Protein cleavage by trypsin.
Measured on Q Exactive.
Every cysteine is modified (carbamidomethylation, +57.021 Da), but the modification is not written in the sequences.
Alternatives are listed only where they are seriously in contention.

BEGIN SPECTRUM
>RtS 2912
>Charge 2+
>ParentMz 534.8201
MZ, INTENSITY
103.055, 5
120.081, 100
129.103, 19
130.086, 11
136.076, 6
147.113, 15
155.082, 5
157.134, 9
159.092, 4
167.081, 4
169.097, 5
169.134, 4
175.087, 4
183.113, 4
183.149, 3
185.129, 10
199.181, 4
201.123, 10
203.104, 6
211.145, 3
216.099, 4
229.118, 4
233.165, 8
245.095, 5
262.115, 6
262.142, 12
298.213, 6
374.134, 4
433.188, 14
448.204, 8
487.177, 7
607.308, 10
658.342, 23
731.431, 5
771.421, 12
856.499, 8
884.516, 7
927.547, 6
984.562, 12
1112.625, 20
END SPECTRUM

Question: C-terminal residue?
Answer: Residue: lysine (K).

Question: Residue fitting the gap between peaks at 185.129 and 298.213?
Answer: The gap is 113.084, which matches leucine or isoleucine (L/I), residue mass 113.084.

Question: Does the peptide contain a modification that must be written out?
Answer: Modifications to report: none.

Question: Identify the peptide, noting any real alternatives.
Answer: ALIIPLGEDK - confident, 99%

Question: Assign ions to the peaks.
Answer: 147.113 is y1 | 262.142 is y2 | 448.204 is y4 | 658.342 is y6 | 771.421 is y7 | 884.516 is y8 | 185.129 is b2 | 298.213 is b3 | 129.103 is y1-H2O | 130.086 is y1-NH3 | 157.134 is a2